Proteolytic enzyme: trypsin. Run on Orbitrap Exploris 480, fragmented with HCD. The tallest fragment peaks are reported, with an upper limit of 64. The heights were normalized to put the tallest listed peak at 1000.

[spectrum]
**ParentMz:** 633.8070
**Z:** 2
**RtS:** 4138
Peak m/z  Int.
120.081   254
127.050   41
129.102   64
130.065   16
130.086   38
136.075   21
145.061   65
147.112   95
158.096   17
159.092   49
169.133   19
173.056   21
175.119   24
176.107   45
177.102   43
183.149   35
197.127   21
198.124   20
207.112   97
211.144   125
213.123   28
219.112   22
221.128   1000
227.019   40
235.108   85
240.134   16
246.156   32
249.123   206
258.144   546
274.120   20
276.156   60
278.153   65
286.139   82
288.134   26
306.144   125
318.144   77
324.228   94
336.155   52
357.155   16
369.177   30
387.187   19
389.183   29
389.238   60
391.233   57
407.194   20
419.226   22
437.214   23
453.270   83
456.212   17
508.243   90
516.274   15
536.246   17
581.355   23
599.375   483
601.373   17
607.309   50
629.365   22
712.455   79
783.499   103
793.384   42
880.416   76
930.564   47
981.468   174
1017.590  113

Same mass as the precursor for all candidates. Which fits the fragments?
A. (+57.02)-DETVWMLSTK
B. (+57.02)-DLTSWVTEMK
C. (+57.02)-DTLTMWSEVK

Pick B, (+57.02)-DLTSWVTEMK.

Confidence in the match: 85%
Peak annotations: 129.102: y1-H2O, 130.086: y1-NH3, 145.061: a1, 147.112: y1, 159.092: Imm-W, 173.056: b1, 258.144: a2, 278.153: y2, 286.139: b2, 369.177: b3-H2O, 387.187: b3, 389.183: y3-H2O, 407.194: y3, 456.212: b4-H2O, 508.243: y4, 607.309: y5, 793.384: y6, 880.416: y7, 981.468: y8